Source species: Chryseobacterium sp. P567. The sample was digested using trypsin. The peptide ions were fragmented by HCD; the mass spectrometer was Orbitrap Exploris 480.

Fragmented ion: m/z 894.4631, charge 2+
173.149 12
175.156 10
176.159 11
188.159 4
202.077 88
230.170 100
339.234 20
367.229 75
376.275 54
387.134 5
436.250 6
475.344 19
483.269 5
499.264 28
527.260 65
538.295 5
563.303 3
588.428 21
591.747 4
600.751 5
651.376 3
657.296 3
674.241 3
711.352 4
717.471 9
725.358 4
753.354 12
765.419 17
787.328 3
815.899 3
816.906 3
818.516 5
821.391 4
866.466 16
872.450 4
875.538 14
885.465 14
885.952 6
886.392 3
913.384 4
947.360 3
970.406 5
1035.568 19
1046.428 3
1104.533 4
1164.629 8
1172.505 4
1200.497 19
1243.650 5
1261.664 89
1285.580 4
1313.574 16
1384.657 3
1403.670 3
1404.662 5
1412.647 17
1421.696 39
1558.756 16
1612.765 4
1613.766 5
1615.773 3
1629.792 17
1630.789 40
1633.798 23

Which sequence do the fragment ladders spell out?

For precursor m/z 894.4631 and charge 2+: neutral mass 1786.912 Da.

The y ladder begins at 19.018 (water plus a proton) and is read from the C-terminus:
y1 376.275: +357.257 = K(+229.16)
y2 475.344: +99.069 = V
y3 588.428: +113.084 = L/I
y4 717.471: +129.043 = E
y5 818.516: +101.045 = T
y6 875.538: +57.022 = G
y7 1035.568: +160.030 = C(+57.02)
y9 1261.664: +226.096 = a gap that may be E + P (this step gives no order)
y10 1421.696: +160.032 = C(+57.02)
From the end of the y ladder to the whole peptide (MH+): 366.22 = H with the terminal +229.16

Reading the b ions from the N-terminus, with a proton (1.007) as the start:
b1 367.229: +366.222 = H with the terminal +229.16
b2 527.260: +160.031 = C(+57.02)
b4 753.354: +226.094 = a gap that may be E + P (this step gives no order)
b5 913.384: +160.030 = C(+57.02)
b6 970.406: +57.022 = G
b8 1200.497: +230.091 = a gap that may be E + T, or M + V (this step gives no order)
b9 1313.574: +113.077 = L/I
b10 1412.647: +99.073 = V
The gap from the last b ion to the whole peptide (MH+, less water) is 357.26, which corresponds to K(+229.16)

So far the sequence reads [TMT6plex]-HC[Carbamidomethyl]<226.094>C[Carbamidomethyl]GTELVK[TMT6plex], with masses in place of the unread parts. L = Leu or Ile.

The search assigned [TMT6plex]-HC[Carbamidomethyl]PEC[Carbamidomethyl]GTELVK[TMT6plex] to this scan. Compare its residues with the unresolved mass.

- PE: calculated 226.095, observed 226.094
Whole peptide: calculated 1786.911 Da, measured 1786.912.

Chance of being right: 0.99
Fragment matches:
- 376.275: y1
- 475.344: y2
- 588.428: y3
- 717.471: y4
- 818.516: y5
- 875.538: y6
- 1035.568: y7
- 1261.664: y9
- 1421.696: y10
- 711.352: y10++
- 367.229: b1
- 527.260: b2
- 753.354: b4
- 913.384: b5
- 970.406: b6
- 1200.497: b8
- 600.751: b8++
- 1313.574: b9
- 657.296: b9++
- 1412.647: b10
- 1243.650: y9-H2O
- 1404.662: y10-NH3
- 591.747: b8-H2O++
- 339.234: a1
- 499.264: a2
- 725.358: a4
- 1172.505: a8
- 1285.580: a9
- 1384.657: a10
- 885.465: prec-H2O++
- 885.952: prec-NH3++
- 387.134: int C[Carbamidomethyl]PE
- 674.241: int PEC[Carbamidomethyl]GTE
- 230.170: tag ion